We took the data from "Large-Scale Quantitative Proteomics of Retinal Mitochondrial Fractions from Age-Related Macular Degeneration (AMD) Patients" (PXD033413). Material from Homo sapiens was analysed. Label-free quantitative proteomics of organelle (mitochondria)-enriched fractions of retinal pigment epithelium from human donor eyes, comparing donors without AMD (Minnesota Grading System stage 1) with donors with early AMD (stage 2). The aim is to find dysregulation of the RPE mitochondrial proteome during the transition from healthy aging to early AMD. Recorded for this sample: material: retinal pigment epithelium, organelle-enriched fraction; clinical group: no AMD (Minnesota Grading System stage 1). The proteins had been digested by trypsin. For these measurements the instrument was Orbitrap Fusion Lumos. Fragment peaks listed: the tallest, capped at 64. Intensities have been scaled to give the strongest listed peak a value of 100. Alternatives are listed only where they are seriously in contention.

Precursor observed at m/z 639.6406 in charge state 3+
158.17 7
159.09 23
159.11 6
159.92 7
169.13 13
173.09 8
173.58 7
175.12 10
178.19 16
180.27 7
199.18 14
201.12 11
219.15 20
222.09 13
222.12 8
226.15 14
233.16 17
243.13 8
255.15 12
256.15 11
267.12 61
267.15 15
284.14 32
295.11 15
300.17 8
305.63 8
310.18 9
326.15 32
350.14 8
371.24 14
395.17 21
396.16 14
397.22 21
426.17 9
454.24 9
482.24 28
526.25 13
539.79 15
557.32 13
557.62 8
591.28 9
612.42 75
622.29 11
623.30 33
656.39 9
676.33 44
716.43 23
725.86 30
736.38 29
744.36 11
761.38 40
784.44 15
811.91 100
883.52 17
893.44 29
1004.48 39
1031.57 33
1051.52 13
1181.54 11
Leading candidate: MYTAVGSEWRPFGYPR
Estimated probability: 99%
PTMs: none; Theoretical neutral mass: 1915.9039 Da; Error: -2.1 ppm; Share of listed intensity explained: 43%; Bond coverage: 9 of 15; Source protein: Mitochondrial chaperone BCS1 (BCS1L, Q9Y276); Termini: one end was not made by the enzyme; Residues whose order the peaks leave open: S7-E8, W9-R10, P11-P15
Fragment assignments:
imm(W) 159.09
internal TA 173.09
y1 175.12
y2-17 255.15
a2 267.12
b2 295.11
b3 396.16
y8^2+ 539.79
b10^2+ 591.28
y5-17 622.29
b6 623.30
y11^2+ 676.33
y12^2+ 725.86
y6 736.38
y13^2+ 761.38
y14^2+ 811.91
y15^2+ 893.44
b10 1181.54